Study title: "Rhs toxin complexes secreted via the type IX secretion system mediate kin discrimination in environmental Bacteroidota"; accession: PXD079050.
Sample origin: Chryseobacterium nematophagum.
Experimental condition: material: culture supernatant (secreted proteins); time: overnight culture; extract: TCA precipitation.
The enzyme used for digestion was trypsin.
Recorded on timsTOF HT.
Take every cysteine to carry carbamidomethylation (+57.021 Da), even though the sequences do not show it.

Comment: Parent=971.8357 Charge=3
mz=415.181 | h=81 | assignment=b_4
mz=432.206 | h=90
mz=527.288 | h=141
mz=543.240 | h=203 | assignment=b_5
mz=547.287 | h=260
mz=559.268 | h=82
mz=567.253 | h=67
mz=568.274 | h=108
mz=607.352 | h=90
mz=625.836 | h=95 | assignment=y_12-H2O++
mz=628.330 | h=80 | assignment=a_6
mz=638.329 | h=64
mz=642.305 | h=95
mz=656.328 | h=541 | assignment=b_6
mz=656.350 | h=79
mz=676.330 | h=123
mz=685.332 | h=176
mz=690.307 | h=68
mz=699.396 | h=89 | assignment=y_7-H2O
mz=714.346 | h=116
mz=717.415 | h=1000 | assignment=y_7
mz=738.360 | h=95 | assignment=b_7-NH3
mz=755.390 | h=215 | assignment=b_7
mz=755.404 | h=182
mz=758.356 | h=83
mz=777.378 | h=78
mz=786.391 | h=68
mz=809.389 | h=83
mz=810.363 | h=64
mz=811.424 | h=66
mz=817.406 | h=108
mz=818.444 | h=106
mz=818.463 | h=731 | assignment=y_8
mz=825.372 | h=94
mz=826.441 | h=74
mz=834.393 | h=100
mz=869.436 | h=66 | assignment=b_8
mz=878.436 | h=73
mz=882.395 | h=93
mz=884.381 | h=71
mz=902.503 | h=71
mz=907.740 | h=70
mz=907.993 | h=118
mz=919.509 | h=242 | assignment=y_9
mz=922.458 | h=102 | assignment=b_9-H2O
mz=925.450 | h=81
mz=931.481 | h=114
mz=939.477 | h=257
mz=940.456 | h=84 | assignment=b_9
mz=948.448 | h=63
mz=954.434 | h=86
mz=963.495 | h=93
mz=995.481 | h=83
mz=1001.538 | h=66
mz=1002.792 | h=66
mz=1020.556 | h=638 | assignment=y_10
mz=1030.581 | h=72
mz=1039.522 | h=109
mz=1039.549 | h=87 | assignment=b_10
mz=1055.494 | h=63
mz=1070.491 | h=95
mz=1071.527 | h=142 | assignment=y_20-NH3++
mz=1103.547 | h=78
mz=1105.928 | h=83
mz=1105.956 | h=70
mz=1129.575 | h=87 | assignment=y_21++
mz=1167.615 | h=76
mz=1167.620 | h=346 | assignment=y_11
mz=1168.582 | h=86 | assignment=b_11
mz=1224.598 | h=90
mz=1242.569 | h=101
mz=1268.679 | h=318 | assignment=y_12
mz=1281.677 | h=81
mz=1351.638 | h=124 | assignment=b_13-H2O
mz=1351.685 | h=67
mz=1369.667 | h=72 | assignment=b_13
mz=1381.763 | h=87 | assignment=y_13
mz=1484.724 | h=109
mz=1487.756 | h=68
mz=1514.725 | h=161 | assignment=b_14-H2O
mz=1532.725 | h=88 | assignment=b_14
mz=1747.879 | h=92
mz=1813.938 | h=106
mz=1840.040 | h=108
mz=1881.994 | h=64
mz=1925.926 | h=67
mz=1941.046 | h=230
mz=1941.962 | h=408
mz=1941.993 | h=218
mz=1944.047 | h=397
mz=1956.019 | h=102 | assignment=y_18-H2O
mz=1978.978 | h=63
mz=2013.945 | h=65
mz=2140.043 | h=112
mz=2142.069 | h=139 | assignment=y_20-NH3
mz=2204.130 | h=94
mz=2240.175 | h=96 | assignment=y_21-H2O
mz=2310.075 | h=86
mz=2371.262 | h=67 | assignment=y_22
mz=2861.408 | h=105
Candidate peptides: {"LDDAQIVNAVENSYLTFTTTPTATSLK": 0.99}
Formula: C128H205N31O46
Calculated mass: 2912.4655 Da
Error: +6.8 ppm
Share of listed intensity explained: 46%
Backbone bonds with an ion: 16 of 26
Organism: Chryseobacterium nematophagum
Precursor neutral mass: 2912.485 Da